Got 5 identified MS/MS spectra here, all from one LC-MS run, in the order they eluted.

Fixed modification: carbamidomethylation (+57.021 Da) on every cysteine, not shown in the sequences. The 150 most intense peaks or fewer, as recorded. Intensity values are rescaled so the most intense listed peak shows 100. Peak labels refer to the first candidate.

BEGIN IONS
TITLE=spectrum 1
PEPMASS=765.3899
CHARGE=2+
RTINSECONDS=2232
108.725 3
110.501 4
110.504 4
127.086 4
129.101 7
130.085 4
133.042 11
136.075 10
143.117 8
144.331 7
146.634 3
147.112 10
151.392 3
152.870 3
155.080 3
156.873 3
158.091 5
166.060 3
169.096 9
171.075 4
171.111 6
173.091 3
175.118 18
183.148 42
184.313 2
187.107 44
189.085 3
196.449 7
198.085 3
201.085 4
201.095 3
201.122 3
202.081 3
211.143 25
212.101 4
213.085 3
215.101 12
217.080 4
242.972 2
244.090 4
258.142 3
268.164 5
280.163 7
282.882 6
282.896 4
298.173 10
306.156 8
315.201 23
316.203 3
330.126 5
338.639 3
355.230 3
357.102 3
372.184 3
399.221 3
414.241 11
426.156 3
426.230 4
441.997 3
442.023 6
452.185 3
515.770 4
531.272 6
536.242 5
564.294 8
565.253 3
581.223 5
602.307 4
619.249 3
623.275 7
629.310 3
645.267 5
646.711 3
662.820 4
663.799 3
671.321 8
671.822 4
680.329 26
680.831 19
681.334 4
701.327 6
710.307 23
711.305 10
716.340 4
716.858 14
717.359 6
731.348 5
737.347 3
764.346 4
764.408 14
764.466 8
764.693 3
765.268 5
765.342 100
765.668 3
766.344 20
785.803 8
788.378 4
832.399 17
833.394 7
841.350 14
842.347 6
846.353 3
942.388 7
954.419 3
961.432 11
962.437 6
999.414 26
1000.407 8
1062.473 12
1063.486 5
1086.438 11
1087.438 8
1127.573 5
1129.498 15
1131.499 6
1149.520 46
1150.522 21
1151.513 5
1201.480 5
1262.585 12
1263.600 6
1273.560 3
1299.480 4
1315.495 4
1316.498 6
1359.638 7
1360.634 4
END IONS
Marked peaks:
147.112,y1
315.201,y3
531.272,y5
602.307,y6
731.348,y7
832.399,y8
961.432,y9
1062.473,y10
1149.520,y11
1262.585,y12
1359.638,y13
680.329,y13(2+)
171.111,b2
268.164,b3
129.101,y1-18
130.085,y1-17
201.122,y2-17
298.173,y3-17
426.230,y4-18
1131.499,y11-18
671.321,y13-18(2+)
143.117,a2
399.221,int PLST
629.310,int PLSTET
316.203,y3 M+1
671.822,y13-18(2+) M+1
680.831,y13(2+) M+1
681.334,y13(2+) M+2
962.437,y9 M+1
1150.522,y11 M+1
1360.634,y13 M+1
What it could be:
#1 VAPLSTETEASEPAK (prob. 99%)
Precursor mass error: +2.1 ppm; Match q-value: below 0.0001; Order taken from the database: V1-A2, S11-E12, P13-A14

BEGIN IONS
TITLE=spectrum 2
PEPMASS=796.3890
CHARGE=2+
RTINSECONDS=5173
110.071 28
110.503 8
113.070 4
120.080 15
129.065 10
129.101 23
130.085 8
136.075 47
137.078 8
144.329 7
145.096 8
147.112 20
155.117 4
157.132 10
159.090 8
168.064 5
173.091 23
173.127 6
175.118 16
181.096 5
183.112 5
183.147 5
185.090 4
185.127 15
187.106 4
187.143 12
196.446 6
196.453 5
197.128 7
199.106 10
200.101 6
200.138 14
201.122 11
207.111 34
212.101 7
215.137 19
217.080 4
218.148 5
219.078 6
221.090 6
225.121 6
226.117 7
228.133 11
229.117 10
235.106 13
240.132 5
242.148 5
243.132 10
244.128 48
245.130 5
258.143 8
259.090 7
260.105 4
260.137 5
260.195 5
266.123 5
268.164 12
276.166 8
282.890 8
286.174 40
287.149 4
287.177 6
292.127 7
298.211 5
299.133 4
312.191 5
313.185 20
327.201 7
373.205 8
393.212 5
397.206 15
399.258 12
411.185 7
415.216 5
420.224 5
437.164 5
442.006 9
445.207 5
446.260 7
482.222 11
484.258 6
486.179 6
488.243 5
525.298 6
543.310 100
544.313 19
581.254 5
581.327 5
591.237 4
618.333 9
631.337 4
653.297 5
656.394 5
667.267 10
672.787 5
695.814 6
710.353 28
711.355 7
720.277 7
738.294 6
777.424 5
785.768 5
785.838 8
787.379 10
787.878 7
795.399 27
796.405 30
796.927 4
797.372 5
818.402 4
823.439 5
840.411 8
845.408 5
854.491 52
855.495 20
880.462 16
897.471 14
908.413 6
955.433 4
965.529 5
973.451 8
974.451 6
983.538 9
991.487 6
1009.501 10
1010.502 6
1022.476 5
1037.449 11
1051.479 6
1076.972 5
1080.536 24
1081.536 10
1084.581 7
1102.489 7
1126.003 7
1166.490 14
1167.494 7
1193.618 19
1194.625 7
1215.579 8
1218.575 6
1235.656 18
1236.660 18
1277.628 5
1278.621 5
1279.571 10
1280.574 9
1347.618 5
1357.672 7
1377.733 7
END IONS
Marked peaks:
175.118,y1
276.166,y2
667.267,y5
908.413,y7
1037.449,y8
1166.490,y9
1279.571,y10
185.127,b2
313.185,b3
488.243,y4-64
973.451,y8-64
1102.489,y9-64
1215.579,y10-64
157.132,a2
787.379,precursor-18(2+)
787.878,precursor-18(2+) M+1
974.451,y8-64 M+1
1167.494,y9 M+1
1280.574,y10 M+1
What it could be:
#1 IAQLEEQLDM(ox)ETR (prob. 90%)
Precursor mass error: +4.7 ppm; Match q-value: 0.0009; Order taken from the database: I1-A2, Q7-L8, D9-E11

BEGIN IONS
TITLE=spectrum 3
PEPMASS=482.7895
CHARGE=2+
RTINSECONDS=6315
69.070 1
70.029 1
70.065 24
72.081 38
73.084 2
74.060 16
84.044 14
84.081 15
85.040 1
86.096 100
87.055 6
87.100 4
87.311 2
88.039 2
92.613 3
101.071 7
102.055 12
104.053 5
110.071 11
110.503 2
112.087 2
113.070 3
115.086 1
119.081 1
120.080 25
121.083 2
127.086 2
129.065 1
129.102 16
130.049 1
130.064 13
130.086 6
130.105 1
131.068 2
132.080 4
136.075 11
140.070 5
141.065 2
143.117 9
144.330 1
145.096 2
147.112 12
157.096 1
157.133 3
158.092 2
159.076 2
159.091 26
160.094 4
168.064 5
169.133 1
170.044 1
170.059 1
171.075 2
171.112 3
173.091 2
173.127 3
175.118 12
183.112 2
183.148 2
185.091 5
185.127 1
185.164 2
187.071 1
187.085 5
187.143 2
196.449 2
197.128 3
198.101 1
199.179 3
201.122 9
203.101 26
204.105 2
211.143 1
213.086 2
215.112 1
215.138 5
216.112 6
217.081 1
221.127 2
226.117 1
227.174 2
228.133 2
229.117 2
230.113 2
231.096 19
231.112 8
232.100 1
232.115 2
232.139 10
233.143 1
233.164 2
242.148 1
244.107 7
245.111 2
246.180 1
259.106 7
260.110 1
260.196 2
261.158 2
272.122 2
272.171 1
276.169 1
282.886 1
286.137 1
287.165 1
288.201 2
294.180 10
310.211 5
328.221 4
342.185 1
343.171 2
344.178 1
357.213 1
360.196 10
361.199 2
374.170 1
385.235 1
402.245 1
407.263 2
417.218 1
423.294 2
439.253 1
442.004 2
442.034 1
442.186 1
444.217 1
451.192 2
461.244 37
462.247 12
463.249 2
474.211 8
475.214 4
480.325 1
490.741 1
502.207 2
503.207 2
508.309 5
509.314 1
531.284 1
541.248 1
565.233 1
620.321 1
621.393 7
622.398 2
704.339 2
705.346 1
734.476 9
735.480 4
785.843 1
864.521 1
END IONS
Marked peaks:
147.112,y1
294.180,y2
407.263,y3
508.309,y4
621.393,y5
734.476,y6
231.096,b2
129.102,y1-18
130.086,y1-17
276.169,y2-18
213.086,b2-18
439.253,b4-18
74.060,a1
203.101,a2
310.211,int ILT-18
328.221,int ILT
84.044,immonium E-18
84.081,immonium K-17
86.096,immonium L/I
102.055,immonium E
120.080,immonium F
87.100,immonium L/I M+1
121.083,immonium F M+1
204.105,a2 M+1
232.100,b2 M+1
509.314,y4 M+1
622.398,y5 M+1
735.480,y6 M+1
What it could be:
#1 TEILTIFK (prob. 99%)
Precursor mass error: +0.4 ppm; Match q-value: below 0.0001; Order taken from the database: T1-E2

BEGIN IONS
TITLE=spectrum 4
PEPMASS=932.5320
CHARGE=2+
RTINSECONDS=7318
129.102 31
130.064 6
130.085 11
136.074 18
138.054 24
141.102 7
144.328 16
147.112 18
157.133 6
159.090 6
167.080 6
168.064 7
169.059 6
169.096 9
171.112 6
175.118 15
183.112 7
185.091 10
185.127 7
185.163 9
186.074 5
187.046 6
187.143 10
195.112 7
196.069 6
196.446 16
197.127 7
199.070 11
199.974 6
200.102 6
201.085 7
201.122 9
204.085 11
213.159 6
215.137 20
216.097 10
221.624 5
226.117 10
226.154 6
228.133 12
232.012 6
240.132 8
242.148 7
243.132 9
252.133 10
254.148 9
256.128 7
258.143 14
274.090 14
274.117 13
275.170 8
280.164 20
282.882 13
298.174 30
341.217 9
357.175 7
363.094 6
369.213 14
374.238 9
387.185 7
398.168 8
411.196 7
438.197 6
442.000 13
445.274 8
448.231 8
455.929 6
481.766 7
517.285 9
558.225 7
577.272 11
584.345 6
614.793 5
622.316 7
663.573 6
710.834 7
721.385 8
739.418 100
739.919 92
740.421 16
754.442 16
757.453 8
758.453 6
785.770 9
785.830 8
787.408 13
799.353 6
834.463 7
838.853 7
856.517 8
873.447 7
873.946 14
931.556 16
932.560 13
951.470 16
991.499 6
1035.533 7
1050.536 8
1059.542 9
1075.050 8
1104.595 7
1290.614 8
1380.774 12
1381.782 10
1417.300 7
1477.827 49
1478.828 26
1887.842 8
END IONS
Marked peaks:
147.112,y1
275.170,y2
374.238,y3
445.274,y4
757.453,y7
856.517,y8
1380.774,y14
1477.827,y15
739.418,y15(2+)
215.137,b2
129.102,y1-18
130.085,y1-17
258.143,y2-17
197.127,b2-18
298.174,b3-18
369.213,b4-18
187.143,a2
242.148,int AAV
252.133,int PPG
341.217,int VLQ
357.175,int GGEL
438.197,int PPGGE
739.919,y15(2+) M+1
740.421,y15(2+) M+2
758.453,y7 M+1
1381.782,y14 M+1
1478.828,y15 M+1
What it could be:
#1 LTTAPPGGELAVLQAAVQK (prob. 99%)
Precursor mass error: +1.5 ppm; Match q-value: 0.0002; Order taken from the database: L1-T2, T3-A4, P6-A11, L13-A15

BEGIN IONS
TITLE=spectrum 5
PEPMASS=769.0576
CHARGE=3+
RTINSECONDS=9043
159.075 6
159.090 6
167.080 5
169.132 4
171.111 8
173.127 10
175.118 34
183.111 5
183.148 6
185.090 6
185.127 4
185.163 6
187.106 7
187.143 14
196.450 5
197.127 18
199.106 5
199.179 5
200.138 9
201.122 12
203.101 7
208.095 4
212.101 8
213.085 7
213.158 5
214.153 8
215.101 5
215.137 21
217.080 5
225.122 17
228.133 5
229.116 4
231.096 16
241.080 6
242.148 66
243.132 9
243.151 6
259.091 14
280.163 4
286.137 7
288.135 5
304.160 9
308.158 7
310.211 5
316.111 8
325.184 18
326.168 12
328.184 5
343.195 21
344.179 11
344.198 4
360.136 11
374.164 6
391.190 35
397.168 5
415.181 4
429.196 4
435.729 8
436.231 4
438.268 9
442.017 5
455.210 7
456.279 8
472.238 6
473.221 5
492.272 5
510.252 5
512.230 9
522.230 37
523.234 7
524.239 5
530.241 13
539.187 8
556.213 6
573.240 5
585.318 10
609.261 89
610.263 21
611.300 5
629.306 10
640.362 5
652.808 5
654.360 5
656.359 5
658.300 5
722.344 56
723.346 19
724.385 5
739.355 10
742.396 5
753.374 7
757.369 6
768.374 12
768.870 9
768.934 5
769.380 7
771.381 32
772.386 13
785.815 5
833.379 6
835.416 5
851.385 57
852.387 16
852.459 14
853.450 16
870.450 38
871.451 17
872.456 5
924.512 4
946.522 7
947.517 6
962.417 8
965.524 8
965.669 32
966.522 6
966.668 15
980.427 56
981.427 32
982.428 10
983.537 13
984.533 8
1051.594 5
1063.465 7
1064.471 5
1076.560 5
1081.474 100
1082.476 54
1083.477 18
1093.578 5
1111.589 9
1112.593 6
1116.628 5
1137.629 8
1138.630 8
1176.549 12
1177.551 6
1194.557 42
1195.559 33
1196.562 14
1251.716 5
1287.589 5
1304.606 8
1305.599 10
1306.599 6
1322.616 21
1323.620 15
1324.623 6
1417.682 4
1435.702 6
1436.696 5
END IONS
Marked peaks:
175.118,y1
304.160,y2
391.190,y3
522.230,y4
609.261,y5
722.344,y6
851.385,y7
980.427,y8
1081.474,y9
1194.557,y10
1322.616,y11
1435.702,y12
242.148,b2
343.195,b3
456.279,b4
585.318,b5
656.359,b6
771.381,b7
870.450,b8
983.537,b9
1111.589,b10
374.164,y3-17
833.379,y7-18
962.417,y8-18
1063.465,y9-18
1176.549,y10-18
1304.606,y11-18
1305.599,y11-17
652.808,y11-18(2+)
1417.682,y12-18
225.122,b2-17
325.184,b3-18
326.168,b3-17
438.268,b4-18
753.374,b7-18
965.524,b9-18
1093.578,b10-18
214.153,a2
173.127,int LS-28
183.111,int LS-18
185.163,int VL-28
187.106,int DV-28
187.143,int TL-28
197.127,int TL-18
201.122,int LS
203.101,int TE-28
213.085,int TE-18
213.158,int VL
215.101,int DV
215.137,int TL
217.080,int SE
231.096,int TE
241.080,int EE-18
243.132,int LE
259.091,int EE
286.137,int ADV
316.111,int EAD
328.184,int DVL
344.179,int TLE
360.136,int TEE
415.181,int EADV
429.196,int LEAD
472.238,int QTLE
473.221,int LTEE
243.151,b2 M+1
344.198,b3 M+1
523.234,y4 M+1
524.239,y4 M+2
610.263,y5 M+1
723.346,y6 M+1
772.386,b7 M+1
852.387,y7 M+1
871.451,b8 M+1
872.456,b8 M+2
966.522,b9-18 M+1
981.427,y8 M+1
982.428,y8 M+2
984.533,b9 M+1
1064.471,y9-18 M+1
1082.476,y9 M+1
1083.477,y9 M+2
1112.593,b10 M+1
1177.551,y10-18 M+1
1195.559,y10 M+1
1196.562,y10 M+2
1306.599,y11-17 M+1
1323.620,y11 M+1
1324.623,y11 M+2
1436.696,y12 M+1
What it could be:
#1 IQTLEADVLQLTEELSMSER (prob. 99%)
Precursor mass error: -0.4 ppm; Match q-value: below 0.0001; Order taken from the database: I1-Q2

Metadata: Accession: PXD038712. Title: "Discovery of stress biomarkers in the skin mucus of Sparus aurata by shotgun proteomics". The sample comes from Sparus aurata. Sample details: material: skin mucus; treatment: hypoxia. Protease: trypsin. For these measurements the instrument was Q Exactive.